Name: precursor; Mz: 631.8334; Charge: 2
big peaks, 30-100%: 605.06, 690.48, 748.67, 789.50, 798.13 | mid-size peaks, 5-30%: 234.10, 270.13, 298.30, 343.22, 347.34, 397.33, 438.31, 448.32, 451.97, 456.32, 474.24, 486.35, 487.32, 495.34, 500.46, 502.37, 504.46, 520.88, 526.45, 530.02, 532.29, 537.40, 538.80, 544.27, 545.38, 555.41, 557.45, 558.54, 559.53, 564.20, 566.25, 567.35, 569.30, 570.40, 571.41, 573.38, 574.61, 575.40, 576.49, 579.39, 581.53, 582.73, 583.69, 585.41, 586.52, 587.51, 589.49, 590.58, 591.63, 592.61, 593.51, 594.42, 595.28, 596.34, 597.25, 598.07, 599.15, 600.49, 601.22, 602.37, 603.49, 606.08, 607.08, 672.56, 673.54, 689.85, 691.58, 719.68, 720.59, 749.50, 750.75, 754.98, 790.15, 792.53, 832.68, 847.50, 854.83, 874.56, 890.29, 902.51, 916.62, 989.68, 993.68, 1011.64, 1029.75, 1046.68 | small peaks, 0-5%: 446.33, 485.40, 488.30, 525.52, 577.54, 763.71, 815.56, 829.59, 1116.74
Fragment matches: 234.10 y2, 343.22 b4-H2O, 347.34 y3, 446.33 a5, 448.32 y4, 456.32 b5-H2O, 474.24 b5, 530.02 y10-H2O++, 538.80 y10++, 545.38 a6, 555.41 b6-H2O, 573.38 b6, 576.49 y5, 577.54 y5 isotope, 587.51 y11-H2O++, 596.34 y11++, 690.48 y6, 691.58 y6 isotope, 789.50 y7, 815.56 b8, 902.51 y8, 916.62 b9, 989.68 y9, 1011.64 b10-H2O, 1116.74 b11
Proposed sequence: ADSSLVNQTISK (99%)
Elemental formula: C52H91N15O21
Theoretical neutral mass: 1261.6514 Da
Precursor mass error: +0.7 ppm
Share of listed intensity explained: 39%
Residues whose order the peaks leave open: none

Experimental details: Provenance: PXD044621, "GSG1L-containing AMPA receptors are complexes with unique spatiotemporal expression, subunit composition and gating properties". The sample analysed here came from Rattus norvegicus. Conditions of this sample: material: brain membranes; extract: affinity purified protein complexes, in-gel tryptic digest. The proteins had been digested by trypsin. Spectra from LTQ Orbitrap Elite. Expect fragment mass errors of up to 0.5 m/z.